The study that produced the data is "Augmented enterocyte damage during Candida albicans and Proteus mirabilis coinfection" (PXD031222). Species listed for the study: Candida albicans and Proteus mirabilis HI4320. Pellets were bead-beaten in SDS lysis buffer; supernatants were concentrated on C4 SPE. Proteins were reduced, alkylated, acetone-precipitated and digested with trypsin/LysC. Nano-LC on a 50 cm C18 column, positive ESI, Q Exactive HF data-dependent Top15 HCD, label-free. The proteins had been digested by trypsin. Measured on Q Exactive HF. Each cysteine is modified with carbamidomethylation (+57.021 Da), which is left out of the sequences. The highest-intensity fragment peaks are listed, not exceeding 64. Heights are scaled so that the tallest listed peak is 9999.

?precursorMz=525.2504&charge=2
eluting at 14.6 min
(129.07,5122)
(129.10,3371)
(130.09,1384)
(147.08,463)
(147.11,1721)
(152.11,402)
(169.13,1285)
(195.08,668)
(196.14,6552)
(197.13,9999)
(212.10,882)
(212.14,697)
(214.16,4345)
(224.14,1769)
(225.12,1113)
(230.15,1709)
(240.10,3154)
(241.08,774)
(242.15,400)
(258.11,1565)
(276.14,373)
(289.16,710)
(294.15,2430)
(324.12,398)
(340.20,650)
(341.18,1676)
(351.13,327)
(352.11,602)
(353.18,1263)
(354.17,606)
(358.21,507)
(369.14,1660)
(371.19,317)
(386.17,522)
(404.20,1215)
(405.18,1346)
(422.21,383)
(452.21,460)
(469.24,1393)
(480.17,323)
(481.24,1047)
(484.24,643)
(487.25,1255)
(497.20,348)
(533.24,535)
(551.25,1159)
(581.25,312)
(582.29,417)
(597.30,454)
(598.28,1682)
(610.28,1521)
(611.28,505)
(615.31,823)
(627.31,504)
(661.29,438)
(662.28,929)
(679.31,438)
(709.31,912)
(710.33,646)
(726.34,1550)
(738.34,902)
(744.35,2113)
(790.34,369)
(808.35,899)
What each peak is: 147.11 = y1 +K, 294.15 = y2 +M(ox), 422.21 = y3 +Q, 551.25 = y4 +E, 679.31 = y5 +Q, 808.35 = y6 +E, 242.15 = b2 +QI, 371.19 = b3 +E, 129.10 = y1-H2O, 130.09 = y1-NH3, 230.15 = y2-CH4SO, 276.14 = y2-H2O, 358.21 = y3-CH4SO, 404.20 = y3-H2O, 405.18 = y3-NH3, 487.25 = y4-CH4SO, 533.24 = y4-H2O, 615.31 = y5-CH4SO, 661.29 = y5-H2O, 662.28 = y5-NH3, 744.35 = y6-CH4SO, 790.34 = y6-H2O, 452.21 = y7-H2O++, 224.14 = b2-H2O, 225.12 = b2-NH3, 353.18 = b3-H2O, 354.17 = b3-NH3, 481.24 = b4-H2O, 610.28 = b5-H2O, 738.34 = b6-H2O, 214.16 = a2, 386.17 = internal-QEQ
Proposed peptide: QIEQEQM(ox)K, probability 99%
Calculated mass: 1048.4859 Da
Error: +0.3 ppm
Intensity explained: 44%
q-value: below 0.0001
Protein's organism: Proteus mirabilis
Observed mass: 1048.486 Da